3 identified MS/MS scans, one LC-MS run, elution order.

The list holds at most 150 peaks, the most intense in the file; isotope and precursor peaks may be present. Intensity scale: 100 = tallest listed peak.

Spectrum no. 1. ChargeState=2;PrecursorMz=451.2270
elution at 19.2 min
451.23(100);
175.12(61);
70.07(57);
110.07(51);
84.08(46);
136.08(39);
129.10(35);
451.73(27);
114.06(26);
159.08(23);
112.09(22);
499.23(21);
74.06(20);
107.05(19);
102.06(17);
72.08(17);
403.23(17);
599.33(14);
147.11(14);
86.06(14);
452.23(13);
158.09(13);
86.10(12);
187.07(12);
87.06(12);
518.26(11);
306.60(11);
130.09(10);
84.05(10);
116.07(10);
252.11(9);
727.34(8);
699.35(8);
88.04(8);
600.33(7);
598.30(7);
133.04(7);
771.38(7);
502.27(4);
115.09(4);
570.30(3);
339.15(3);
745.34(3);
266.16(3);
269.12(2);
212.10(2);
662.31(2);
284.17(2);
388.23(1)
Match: (ac)-ANRDVER 99%
Molecular formula: C35H60N14O14
Theoretical neutral mass: 900.4413 Da
Bond coverage: 5 of 6
Observed mass: 900.439 Da
Order taken from the database: N2-R3
Peak identities: 175.12 is y1 | 403.23 is y3 | 518.26 is y4 | 114.06 is b1 | 499.23 is b4 | 598.30 is b5 | 727.34 is b6 | 158.09 is y1-17 | 771.38 is y6-17 | 86.06 is a1 | 570.30 is a5 | 699.35 is a6 | 451.23 is parent^2 | 72.08 is imm. V | 84.05 is imm. E-18 | 87.06 is imm. N | 88.04 is imm. D | 102.06 is imm. E | 112.09 is imm. R-17 | 451.73 is parent^2 13C | 452.23 is parent^2 13C2

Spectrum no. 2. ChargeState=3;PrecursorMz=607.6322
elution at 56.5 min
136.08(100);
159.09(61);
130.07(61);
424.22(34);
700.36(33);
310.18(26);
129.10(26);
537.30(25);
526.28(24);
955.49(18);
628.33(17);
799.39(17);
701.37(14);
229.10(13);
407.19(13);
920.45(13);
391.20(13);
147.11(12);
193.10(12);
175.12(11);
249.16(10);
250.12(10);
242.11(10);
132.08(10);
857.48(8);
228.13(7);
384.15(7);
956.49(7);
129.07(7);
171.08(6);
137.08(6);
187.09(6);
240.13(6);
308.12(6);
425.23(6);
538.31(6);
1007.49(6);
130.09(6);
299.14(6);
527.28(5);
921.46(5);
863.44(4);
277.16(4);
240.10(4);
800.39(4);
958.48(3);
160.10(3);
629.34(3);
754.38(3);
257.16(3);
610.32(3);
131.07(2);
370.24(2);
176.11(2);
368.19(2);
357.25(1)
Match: KQIEEWSGYYINYK 99%
Molecular formula: C86H121N19O25
Theoretical neutral mass: 1819.8781 Da
Bond coverage: 11 of 13
Observed mass: 1819.875 Da
Order taken from the database: K1-Q2
Peak identities: 147.11 is y1 | 310.18 is y2 | 424.22 is y3 | 537.30 is y4 | 700.36 is y5 | 863.44 is y6 | 920.45 is y7 | 1007.49 is y8 | 257.16 is b2 | 370.24 is b3 | 628.33 is b5 | 129.10 is y1-18 | 130.09 is y1-17 | 407.19 is y3-17 | 240.13 is b2-17 | 610.32 is b5-18 | 228.13 is int IN | 249.16 is int YI-28 | 277.16 is int YI | 308.12 is int SGY | 384.15 is int GYY | 391.20 is int YIN | 136.08 is imm. Y | 159.09 is imm. W | 137.08 is imm. Y 13C | 160.10 is imm. W 13C | 425.23 is y3 13C | 538.31 is y4 13C | 629.34 is b5 13C | 701.37 is y5 13C | 921.46 is y7 13C

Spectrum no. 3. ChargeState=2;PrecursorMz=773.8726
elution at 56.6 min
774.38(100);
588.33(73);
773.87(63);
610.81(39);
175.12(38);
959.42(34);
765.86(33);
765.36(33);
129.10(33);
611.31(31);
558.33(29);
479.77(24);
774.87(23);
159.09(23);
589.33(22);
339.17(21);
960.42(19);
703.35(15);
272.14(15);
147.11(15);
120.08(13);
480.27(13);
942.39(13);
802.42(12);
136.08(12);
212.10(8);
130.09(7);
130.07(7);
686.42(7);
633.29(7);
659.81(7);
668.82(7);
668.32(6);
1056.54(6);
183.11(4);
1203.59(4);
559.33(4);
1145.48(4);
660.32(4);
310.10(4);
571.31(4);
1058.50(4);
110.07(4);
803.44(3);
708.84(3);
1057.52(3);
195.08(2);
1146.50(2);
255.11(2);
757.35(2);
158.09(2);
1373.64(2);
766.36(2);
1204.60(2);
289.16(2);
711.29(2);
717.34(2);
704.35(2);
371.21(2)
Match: NPDFDRVDWINR 99%
Molecular formula: C68H99N21O21
Theoretical neutral mass: 1545.7324 Da
Bond coverage: 8 of 11
Observed mass: 1545.731 Da
Order taken from the database: N1-P2, F4-D5, W9-I10
Peak identities: 175.12 is y1 | 289.16 is y2 | 588.33 is y4 | 703.35 is y5 | 802.42 is y6 | 479.77 is y7^2 | 610.81 is y9^2 | 668.32 is y10^2 | 212.10 is b2 | 959.42 is b8 | 158.09 is y1-17 | 272.14 is y2-17 | 571.31 is y4-17 | 1203.59 is y9-17 | 659.81 is y10-17^2 | 195.08 is b2-17 | 310.10 is b3-17 | 942.39 is b8-17 | 765.36 is parent-17^2 | 773.87 is parent^2 | 371.21 is int DRV | 120.08 is imm. F | 159.09 is imm. W | 480.27 is y7^2 13C | 589.33 is y4 13C | 611.31 is y9^2 13C | 660.32 is y10-17^2 13C | 668.82 is y10^2 13C | 704.35 is y5 13C | 765.86 is parent-17^2 13C | 766.36 is parent-17^2 13C2 | 774.38 is parent^2 13C | 774.87 is parent^2 13C2 | 960.42 is b8 13C | 1204.60 is y9-17 13C

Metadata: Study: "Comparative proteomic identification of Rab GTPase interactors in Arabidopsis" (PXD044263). Taxon: Arabidopsis thaliana. The study sought candidate interactors of post-Golgi Rab GTPases in Arabidopsis roots. GFP-tagged RAB-A5c, RAB-A2a and RAB-G3f were pulled down with anti-GFP beads from crosslinked microsomes, with untagged wild-type Col-0 plants as control, about three replicates per line. Interactor lists were ranked by comparing the proteomes. Sample conditions: strain: Col-0; material: roots; treatment: naphthyl acetic acid; dose: 5 µM; time: 3 days after treatment (17 days growth); medium: 0.3x Murashige and Skoog, 1% sucrose, liquid; extract: anti-GFP co-immunoprecipitation of crosslinked microsomes. The protein sample was treated with trypsin for digestion. Data acquired on Q Exactive.